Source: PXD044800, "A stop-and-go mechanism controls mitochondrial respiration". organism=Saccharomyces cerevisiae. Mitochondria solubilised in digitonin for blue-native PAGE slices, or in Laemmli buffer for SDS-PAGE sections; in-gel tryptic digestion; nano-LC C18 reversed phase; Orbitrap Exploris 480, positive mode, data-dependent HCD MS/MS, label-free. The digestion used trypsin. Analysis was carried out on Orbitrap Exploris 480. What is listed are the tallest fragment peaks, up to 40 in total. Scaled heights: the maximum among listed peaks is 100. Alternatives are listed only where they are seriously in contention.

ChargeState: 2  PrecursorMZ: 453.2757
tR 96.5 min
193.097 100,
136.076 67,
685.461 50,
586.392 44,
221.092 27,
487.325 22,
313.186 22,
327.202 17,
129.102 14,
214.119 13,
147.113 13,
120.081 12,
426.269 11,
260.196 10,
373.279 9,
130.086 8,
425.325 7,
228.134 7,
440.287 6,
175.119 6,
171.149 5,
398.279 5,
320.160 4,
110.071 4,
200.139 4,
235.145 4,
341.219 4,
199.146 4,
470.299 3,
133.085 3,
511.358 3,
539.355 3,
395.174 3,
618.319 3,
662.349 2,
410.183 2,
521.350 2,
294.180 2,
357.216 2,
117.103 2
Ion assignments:
| m/z | ion |
|---|---|
| 147.113 | y1 +K |
| 260.196 | y2 +L |
| 373.279 | y3 +L |
| 487.325 | y4 +N |
| 586.392 | y5 +V |
| 685.461 | y6 +V |
| 221.092 | b2 +GY |
| 320.160 | b3 +V |
| 129.102 | y1-H2O |
| 130.086 | y1-NH3 |
| 470.299 | y4-NH3 |
| 193.097 | a2 |
| 171.149 | int. VV-CO |
| 199.146 | int. VV |
| 200.139 | int. NL-CO |
| 214.119 | int. VN |
| 228.134 | int. NL |
| 313.186 | int. VVN |
| 327.202 | int. VNL |
| 341.219 | int. NLL |
| 426.269 | int. VVNL |
| 440.287 | int. VNLL |
| 136.076 | Imm-Y |
Proposed sequence: GYVVNLLK 0.99
Theoretical neutral mass: 904.5382 Da | Cleavages seen: 6 of 7 | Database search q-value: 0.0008 | Protein: ATP synthase subunit 5, mitochondrial (ATP5, P09457) | Location: 100-107 | Species: Saccharomyces cerevisiae | Peptide ends: one end was not made by the enzyme